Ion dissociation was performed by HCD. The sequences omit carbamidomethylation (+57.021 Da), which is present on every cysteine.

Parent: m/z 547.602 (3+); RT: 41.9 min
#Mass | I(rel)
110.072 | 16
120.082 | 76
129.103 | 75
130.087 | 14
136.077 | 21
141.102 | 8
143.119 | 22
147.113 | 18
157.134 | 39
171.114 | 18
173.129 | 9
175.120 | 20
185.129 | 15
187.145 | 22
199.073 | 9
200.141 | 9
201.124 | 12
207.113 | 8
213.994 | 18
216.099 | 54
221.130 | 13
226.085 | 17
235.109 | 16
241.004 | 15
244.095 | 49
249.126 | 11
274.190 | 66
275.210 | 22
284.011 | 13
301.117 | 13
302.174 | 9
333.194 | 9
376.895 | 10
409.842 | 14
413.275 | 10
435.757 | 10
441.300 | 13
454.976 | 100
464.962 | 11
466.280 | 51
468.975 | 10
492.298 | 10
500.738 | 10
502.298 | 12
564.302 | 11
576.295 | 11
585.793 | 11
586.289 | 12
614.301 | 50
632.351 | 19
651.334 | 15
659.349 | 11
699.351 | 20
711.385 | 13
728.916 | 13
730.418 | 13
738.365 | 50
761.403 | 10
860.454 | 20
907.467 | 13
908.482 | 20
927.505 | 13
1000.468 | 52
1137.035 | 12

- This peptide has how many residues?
  Its length is 16 residues.

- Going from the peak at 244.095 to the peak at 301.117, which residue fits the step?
  A difference of 57.022 is observed; it matches glycine (G), residue mass 57.021.

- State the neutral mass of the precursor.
  1639.784 Da, found by subtracting 1.00728 from the m/z and multiplying the difference by 3.

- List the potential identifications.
  NEGLGGIDFSSSSDKK [99%]

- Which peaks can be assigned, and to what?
  120.082 (imm. F), 129.103 (y1-H2O+), 216.099 (a2+), 1000.468 (y9+), 738.365 (y7+), 614.301 (y12++), 244.095 (b2+), 275.210 (y2+), 699.351 (y14++), 147.113 (y1+), 226.085 (b2-H2O+), 651.334 (y6+), 130.087 (y1-NH3+), 301.117 (b3+), 585.793 (y11++), 564.302 (y5+), 500.738 (y9++)

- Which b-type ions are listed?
  b2 and b3.

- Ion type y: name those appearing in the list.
  y1, y2, y5, y6, y7, y9, y11, y12 and y14.

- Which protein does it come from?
  Nucleoporin p58/p45 (NUP58, Q9BVL2), residues 213 to 228.

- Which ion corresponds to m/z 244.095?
  m/z 244.095, ion b2+, the first 2 residues (NE), charge 1+.